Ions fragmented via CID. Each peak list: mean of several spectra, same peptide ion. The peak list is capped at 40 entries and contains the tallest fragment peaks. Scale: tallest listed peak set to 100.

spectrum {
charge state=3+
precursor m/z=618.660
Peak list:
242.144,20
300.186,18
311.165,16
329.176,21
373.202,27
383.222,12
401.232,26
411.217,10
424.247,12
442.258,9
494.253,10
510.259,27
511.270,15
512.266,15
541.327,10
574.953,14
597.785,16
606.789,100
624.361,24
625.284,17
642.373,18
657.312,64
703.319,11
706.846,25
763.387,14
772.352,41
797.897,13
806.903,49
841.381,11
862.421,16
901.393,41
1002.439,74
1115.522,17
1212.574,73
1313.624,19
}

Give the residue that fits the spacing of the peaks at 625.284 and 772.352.
The residue mass of phenylalanine (F) is 147.068, which matches the gap of 147.068.

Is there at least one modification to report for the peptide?
No modification to report.

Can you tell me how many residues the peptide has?
16 residues.

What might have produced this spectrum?
  LQSIVTPLTEFDHPEK (0.99)

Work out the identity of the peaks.
242.144 → b2
300.186 → internal-SIV
311.165 → b3-H2O
329.176 → b3
373.202 → y3
401.232 → internal-SIVT
424.247 → b4-H2O
442.258 → b4
510.259 → y4
511.270 → y4 iso1
541.327 → b5
597.785 → y10-H2O^2+
606.789 → y10^2+
624.361 → b6-H2O
625.284 → y5
642.373 → b6
657.312 → y11^2+
703.319 → internal-PLTEFD
706.846 → y12^2+
763.387 → y13^2+
772.352 → y6
797.897 → y14-H2O^2+
806.903 → y14^2+
862.421 → y15-NH3^2+
901.393 → y7
1002.439 → y8
1115.522 → y9
1212.574 → y10
1313.624 → y11

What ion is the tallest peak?
Ion: y10^2+. m/z: 606.789. Corresponds to the last 10 residues (PLTEFDHPEK), charge 2+.

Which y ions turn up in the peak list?
y3, y4, y5, y6, y7, y8, y9, y10, y11, y12, y13 and y14.

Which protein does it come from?
Ferritin-1, chloroplastic (FER1, P29036), residues 156 to 171.